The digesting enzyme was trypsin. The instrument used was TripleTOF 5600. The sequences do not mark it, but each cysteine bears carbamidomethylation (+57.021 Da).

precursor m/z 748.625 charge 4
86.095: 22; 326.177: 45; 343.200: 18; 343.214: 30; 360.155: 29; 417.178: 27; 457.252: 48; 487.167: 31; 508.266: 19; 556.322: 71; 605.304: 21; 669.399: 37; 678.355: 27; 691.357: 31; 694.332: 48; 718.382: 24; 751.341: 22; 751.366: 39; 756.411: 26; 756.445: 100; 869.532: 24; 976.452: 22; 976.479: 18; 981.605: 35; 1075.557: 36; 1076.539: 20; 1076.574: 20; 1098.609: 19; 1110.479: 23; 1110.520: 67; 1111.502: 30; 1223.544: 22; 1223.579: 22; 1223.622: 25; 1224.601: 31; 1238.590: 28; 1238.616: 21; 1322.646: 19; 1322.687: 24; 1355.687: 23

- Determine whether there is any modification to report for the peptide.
  Modifications to report: none.

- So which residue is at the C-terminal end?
  Residue: arginine (R).

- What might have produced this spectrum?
  HIQEWGPFDLVIGGSPCNDLSIVNPAR
Confidence: almost certain, 99%
Other possibilities: none close

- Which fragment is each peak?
  86.095,imm L/I
326.177,y(3)-NH3
343.214,y(3)
360.155,PFD internal
417.178,GPFD internal
457.252,y(4)
487.167,PCND internal
556.322,y(5)
669.399,y(6)
678.355,y(12)++
694.332,b(5)
718.382,b(12)++
751.341,b(6)
756.445,y(7)
869.532,y(8)
1098.609,y(10)
1110.520,b(9)
1223.579,b(10)
1322.646,b(11)
1355.687,y(12)

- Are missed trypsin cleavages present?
  None were missed.

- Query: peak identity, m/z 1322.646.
  The peak at m/z 1322.646 is the ion b(11), which here means the first 11 residues (HIQEWGPFDLV), charge 1+.

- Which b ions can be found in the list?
  b5, b6, b9, b10, b11 and b12.

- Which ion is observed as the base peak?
  m/z 756.445: y(7), the last 7 residues (SIVNPAR), charge 1+.